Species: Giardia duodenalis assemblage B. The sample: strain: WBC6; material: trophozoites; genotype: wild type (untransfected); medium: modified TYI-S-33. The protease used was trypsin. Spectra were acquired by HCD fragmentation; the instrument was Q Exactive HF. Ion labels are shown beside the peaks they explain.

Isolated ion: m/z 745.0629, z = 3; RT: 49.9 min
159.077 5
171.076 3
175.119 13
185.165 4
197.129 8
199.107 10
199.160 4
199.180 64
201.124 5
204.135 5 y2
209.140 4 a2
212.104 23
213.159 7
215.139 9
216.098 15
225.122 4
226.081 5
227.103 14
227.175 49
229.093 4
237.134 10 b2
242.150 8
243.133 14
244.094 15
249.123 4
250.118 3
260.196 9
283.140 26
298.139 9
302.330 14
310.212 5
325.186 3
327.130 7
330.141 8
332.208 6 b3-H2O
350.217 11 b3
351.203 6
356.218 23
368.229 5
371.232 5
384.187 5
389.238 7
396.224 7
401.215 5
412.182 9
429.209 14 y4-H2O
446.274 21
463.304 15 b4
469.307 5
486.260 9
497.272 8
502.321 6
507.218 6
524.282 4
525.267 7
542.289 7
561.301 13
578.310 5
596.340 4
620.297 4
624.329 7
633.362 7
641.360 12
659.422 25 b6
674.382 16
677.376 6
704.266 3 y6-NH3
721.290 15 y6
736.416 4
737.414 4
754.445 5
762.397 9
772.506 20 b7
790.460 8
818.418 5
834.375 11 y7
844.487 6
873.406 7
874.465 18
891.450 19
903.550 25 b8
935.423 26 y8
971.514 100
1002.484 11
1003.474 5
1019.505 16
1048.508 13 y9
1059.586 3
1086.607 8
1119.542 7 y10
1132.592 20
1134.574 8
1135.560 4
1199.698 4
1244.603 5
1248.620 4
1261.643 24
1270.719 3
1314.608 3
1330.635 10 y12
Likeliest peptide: HVIIPVLMPNAITLC[Carbamidomethyl]NNEGK (99%)
PTMs: carbamidomethylation on C15
Monoisotopic mass: 2232.1759 Da
Error: -4.0 ppm
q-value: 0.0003
Order taken from the database: H1-V2, P5-V6, P9-N10, C15-E18, G19-K20